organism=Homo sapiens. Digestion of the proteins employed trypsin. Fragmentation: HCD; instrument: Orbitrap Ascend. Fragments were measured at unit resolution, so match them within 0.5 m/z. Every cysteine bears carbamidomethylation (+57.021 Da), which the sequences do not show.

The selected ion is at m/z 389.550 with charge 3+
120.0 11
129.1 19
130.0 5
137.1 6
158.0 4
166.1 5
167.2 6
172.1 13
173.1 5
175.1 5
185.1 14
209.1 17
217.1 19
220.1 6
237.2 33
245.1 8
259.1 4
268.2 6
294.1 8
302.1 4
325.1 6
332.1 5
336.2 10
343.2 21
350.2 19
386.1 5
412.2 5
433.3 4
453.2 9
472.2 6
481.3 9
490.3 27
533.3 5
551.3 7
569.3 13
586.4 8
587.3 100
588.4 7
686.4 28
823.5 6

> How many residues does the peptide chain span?
Residues: 10.

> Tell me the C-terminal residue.
Arginine, symbol R.

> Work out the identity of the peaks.
185.1 = y1, 343.2 = y3, 172.1 = y3 2+, 490.3 = y4, 587.3 = y5, 294.1 = y5 2+, 686.4 = y6, 823.5 = y7, 412.2 = y7 2+, 245.1 = b2, 481.3 = b4, 167.2 = y1-H2O, 268.2 = y2-H2O, 325.1 = y3-H2O, 472.2 = y4-H2O, 569.3 = y5-H2O, 217.1 = a2, 120.0 = Imm-F, 588.4 = y5 13C

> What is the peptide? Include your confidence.
  MIVHVPFGTR(+10) (99%)

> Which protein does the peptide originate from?
Biotin--protein ligase (HLCS, P50747), residues 315 to 324.